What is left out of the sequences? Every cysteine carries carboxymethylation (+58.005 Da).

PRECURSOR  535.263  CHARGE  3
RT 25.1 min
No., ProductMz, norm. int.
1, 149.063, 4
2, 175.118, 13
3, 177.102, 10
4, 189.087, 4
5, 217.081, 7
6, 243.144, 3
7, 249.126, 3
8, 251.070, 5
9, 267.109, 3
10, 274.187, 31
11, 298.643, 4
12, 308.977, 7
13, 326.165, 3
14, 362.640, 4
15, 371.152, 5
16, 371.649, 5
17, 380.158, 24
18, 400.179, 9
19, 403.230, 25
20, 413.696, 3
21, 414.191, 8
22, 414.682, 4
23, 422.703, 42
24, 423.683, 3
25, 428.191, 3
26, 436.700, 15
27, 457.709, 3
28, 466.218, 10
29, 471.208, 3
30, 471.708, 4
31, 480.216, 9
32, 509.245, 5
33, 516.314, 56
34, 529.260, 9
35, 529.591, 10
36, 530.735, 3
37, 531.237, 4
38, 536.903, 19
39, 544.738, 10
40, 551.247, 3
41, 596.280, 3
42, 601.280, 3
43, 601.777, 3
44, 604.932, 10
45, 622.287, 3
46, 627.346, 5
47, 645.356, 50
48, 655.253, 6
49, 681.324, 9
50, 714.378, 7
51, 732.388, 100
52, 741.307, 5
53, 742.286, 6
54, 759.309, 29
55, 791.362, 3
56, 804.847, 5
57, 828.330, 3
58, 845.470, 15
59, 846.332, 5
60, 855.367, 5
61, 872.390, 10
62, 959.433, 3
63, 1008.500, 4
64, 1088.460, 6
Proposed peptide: NKHESM(diox)ISELEVR
P(correct): 90%
Explained intensity: 74% | Backbone bonds with an ion: 10 of 12 | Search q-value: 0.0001
Identified fragments:
| m/z | ion |
|---|---|
| 732.39 | y6 |
| 516.31 | y4 |
| 645.36 | y5 |
| 274.19 | y2 |
| 759.31 | b6 |
| 403.23 | y3 |
| 380.16 | b6^2 |
| 845.47 | y7 |
| 436.70 | b7^2 |
| 175.12 | y1 |
| 872.39 | b7 |
| 529.59 | precursor-17^3 |
| 544.74 | b9^2 |
| 529.26 | precursor-18^3 |
| 480.22 | b8^2 |
| 681.32 | y11^2 |
| 714.38 | y6-18 |
| 217.08 | internal ES |
| 1088.46 | b9 |
| 742.29 | b6-17 |
| 509.25 | b4 |
| 371.65 | b6-17^2 |
| 627.35 | y5-18 |
| 251.07 | internal SM(diox) |
| 371.15 | b6-18^2 |
| 855.37 | b7-17 |
| 1008.50 | y8 |
| 189.09 | internal ES-28 |
| 471.71 | b8-18^2+i |
| 298.64 | b5^2 |
| 428.19 | b7-17^2 |
| 596.28 | b5 |
| 267.11 | internal HE |
| 471.21 | b8-18^2 |
| 601.78 | b10^2+i |
| 601.28 | b10^2 |
| 243.14 | b2 |
| 959.43 | b8 |

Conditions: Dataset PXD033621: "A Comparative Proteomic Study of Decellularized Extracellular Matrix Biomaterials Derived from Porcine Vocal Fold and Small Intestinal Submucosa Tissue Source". Organism: Sus scrofa. Digestion: trypsin. Data acquired on Orbitrap Fusion.